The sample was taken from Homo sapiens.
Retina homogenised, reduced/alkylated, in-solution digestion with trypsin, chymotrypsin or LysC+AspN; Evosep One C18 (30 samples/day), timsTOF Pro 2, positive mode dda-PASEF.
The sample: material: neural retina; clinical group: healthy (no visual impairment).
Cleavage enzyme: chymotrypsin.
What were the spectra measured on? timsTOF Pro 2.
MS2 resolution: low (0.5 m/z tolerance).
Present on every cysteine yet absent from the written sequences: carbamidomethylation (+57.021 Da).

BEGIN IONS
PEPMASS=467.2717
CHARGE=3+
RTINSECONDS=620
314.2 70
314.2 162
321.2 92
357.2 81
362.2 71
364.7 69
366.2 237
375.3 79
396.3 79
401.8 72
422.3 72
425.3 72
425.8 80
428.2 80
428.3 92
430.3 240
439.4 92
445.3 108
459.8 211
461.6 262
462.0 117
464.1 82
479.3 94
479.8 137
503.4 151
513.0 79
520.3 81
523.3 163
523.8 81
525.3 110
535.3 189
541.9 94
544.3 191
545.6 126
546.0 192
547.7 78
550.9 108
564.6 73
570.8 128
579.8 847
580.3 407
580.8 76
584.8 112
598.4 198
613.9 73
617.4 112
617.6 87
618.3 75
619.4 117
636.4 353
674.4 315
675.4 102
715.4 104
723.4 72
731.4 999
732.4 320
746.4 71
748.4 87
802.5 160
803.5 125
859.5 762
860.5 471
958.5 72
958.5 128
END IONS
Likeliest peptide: KIAEVGAGGNKSRL
Estimated confidence: 0.99
Also possible: none found
Modified residues: none; Molecular formula: C59H106N20O19; Calculated mass: 1398.7943 Da; Share of listed intensity explained: 59%; Cleavages seen: 11 of 13; From protein: Transcriptional activator protein Pur-alpha (PURA, Q00577); Precursor neutral mass: 1398.793 Da; Residues the ladder does not order: S12-L14
Peak annotations:
y3 +SRL	375.3
y4 +K	503.4
y5 +N	617.4
y6 +G	674.4
y7 +G	731.4
y7 2+	366.2
y8 +A	802.5
y8 2+	401.8
y9 +G	859.5
y9 2+	430.3
y10 +V	958.5
y10 2+	479.8
y11 2+ +E	544.3
y12 2+ +A	579.8
y13 2+ +I	636.4
b6	598.4
b4-NH3	425.3
b5-H2O	523.3
p-H2O 3+	461.6
y6 M+1	675.4
y7 M+1	732.4
y9 M+1	860.5